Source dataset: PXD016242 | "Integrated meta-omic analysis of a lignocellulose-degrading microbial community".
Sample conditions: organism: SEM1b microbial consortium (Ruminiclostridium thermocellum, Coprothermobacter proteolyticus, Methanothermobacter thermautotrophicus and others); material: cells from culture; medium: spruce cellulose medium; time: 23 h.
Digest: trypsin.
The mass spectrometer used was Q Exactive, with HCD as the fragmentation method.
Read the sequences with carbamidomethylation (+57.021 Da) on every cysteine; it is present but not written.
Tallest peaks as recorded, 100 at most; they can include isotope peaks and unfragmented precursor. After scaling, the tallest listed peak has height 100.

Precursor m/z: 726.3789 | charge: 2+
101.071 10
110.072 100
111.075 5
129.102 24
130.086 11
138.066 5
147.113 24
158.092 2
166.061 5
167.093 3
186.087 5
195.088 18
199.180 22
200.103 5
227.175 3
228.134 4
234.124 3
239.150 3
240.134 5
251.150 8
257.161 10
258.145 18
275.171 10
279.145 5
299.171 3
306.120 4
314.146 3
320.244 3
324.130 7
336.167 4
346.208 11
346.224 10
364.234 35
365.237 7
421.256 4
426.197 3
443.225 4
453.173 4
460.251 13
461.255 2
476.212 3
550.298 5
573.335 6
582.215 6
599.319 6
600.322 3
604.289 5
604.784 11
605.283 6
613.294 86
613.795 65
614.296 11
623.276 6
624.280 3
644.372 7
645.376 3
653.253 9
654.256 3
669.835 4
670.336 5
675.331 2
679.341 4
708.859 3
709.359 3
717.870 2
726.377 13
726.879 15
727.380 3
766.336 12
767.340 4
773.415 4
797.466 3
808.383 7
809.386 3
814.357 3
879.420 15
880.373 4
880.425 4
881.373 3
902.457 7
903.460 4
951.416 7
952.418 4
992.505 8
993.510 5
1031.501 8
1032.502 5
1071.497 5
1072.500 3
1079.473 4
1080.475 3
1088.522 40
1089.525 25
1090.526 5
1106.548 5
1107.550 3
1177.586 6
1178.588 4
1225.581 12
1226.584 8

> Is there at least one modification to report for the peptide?
No reportable modification.

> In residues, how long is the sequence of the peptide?
13 residues long.

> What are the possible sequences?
{"LIHGEEEALNAQK": "99%"}

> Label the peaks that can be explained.
101.071 Imm-Q, 110.072 Imm-H, 111.075 Imm-H M+1, 129.102 y1-H2O, 130.086 y1-NH3, 147.113 y1, 158.092 int(NA-CO), 167.093 int(HG-CO), 186.087 int(NA), 195.088 int(HG), 199.180 a2, 200.103 int(AQ), 227.175 b2, 228.134 int(LN), 251.150 int(IH), 257.161 y2-H2O, 258.145 y2-NH3, 275.171 y2, 299.171 int(ALN), 306.120 int(HGE-H2O), 314.146 int(NAQ), 324.130 int(HGE), 346.208 y3, 346.224 b3-H2O, 364.234 b3, 365.237 b3 M+1, 421.256 b4, 443.225 y4-NH3, 453.173 int(HGEE), 460.251 y4, 461.255 y4 M+1, 550.298 b5, 573.335 y5, 604.289 y11-H2O^2, 604.784 y11-NH3^2, 605.283 y11-NH3^2 M+1, 613.294 y11^2, 613.795 y11^2 M+1, 614.296 y11^2 M+2, 644.372 y6, 645.376 y6 M+1, 669.835 y12^2, 670.336 y12^2 M+1, 679.341 b6, 717.870 precursor-NH3^2, 726.377 precursor^2, 726.879 precursor^2 M+1, 727.380 precursor^2 M+2, 773.415 y7, 808.383 b7, 809.386 b7 M+1, 879.420 b8, 880.425 b8 M+1, 902.457 y8, 903.460 y8 M+1, 992.505 b9, 993.510 b9 M+1, 1031.501 y9, 1032.502 y9 M+1, 1071.497 y10-NH3, 1072.500 y10-NH3 M+1, 1088.522 y10, 1089.525 y10 M+1, 1090.526 y10 M+2, 1106.548 b10, 1107.550 b10 M+1, 1177.586 b11, 1178.588 b11 M+1, 1225.581 y11, 1226.584 y11 M+1

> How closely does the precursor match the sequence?
The computed m/z is 726.3781; the error is therefore +1.1 ppm.

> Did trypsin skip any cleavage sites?
No site was missed.

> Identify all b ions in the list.
b2, b3, b4, b5, b6, b7, b8, b9, b10 and b11.

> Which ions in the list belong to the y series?
y1, y2, y3, y4, y5, y6, y7, y8, y9, y10, y11 and y12.